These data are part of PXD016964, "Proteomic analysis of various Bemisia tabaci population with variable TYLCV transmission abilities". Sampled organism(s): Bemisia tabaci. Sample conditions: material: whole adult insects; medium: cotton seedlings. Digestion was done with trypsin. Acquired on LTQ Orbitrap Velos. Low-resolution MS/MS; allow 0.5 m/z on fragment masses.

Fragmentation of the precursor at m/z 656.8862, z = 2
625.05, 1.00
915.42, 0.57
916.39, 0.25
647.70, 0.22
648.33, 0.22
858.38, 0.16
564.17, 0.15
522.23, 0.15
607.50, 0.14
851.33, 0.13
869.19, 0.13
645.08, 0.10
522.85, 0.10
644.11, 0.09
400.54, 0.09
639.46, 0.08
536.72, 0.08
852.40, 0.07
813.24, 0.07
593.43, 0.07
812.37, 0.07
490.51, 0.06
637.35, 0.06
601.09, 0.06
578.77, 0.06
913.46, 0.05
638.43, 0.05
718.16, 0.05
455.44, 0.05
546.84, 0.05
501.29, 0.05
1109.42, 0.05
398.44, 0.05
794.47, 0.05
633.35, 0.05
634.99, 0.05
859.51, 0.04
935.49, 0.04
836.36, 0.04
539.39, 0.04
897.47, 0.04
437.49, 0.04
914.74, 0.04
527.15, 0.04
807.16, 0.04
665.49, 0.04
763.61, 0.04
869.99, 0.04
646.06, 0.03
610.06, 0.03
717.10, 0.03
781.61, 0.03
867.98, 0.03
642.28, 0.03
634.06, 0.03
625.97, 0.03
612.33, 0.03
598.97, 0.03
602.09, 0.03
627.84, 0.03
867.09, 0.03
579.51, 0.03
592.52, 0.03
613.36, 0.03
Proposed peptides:
- VGLKGPLM(+15.99)TPVGK: 0.99
Calculated monoisotopic mass: 1311.7584 Da | Share of listed intensity explained: 33% | Bonds covered: 7 of 12 | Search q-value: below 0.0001 | Protein match: Isocitrate dehydrogenase [NAD] subunit, mitochondrial (BEMITA_LOCUS4779, A0A9P0A730) | Precursor neutral mass: 1311.758 Da
Ion assignments: 501.29 (y5), 858.38 (y8), 915.42 (y9), 522.23 (y10²⁺), 607.50 (y12²⁺), 665.49 (b7), 812.37 (b8), 913.46 (b9), 897.47 (y9-H2O), 794.47 (b8-H2O), 637.35 (a7), 647.70 (parent-H2O²⁺), 859.51 (y8+i), 916.39 (y9+i)